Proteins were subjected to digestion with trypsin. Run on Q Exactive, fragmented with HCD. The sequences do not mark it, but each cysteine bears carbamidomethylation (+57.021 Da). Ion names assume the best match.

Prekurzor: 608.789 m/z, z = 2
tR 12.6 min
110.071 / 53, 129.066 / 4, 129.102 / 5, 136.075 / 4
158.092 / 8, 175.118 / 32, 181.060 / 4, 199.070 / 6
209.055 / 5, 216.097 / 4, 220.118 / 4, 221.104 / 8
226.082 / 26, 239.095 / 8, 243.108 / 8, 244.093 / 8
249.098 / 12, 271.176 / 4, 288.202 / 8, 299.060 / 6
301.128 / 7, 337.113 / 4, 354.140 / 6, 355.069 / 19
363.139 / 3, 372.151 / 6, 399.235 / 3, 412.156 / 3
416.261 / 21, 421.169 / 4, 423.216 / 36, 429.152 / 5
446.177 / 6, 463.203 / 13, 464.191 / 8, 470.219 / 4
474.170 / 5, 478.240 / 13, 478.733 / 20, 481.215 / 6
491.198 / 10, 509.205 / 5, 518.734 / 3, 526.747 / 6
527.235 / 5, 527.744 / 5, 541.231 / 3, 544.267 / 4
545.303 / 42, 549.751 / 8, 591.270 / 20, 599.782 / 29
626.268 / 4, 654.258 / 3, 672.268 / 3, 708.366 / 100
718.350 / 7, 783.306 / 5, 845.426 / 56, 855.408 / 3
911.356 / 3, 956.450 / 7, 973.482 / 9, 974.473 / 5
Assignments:
  110.07 imm. H
  136.08 imm. Y
  158.09 y1-NH3
  175.12 y1
  216.10 a2
  226.08 b2-H2O
  243.11 int. NQ
  244.09 b2
  271.18 y2-NH3
  288.20 y2
  301.13 int. HY
  354.14 b3-H2O
  372.15 b3
  399.24 y3-NH3
  416.26 y3
  421.17 int. YEQ
  423.22 y6++
  478.24 y7-H2O++
  478.73 y7-NH3++
  481.22 a4
  491.20 b4-H2O
  509.21 b4
  544.27 y8++
  545.30 y4
  599.78 precursor-H2O++
  654.26 b5-H2O
  672.27 b5
  708.37 y5
  783.31 b6-H2O
  845.43 y6
  911.36 b7-H2O
  956.45 y7-NH3
  973.48 y7
First choice: ENQHYEQIR
Estimated probability: 99%
Mods: none
Formula: C51H77N17O18
Calculated mass: 1215.5632 Da
Share of listed intensity explained: 74%
Bonds covered: 8 of 8
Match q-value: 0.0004
Neutral mass: 1215.563 Da
Termini: one end was not made by the enzyme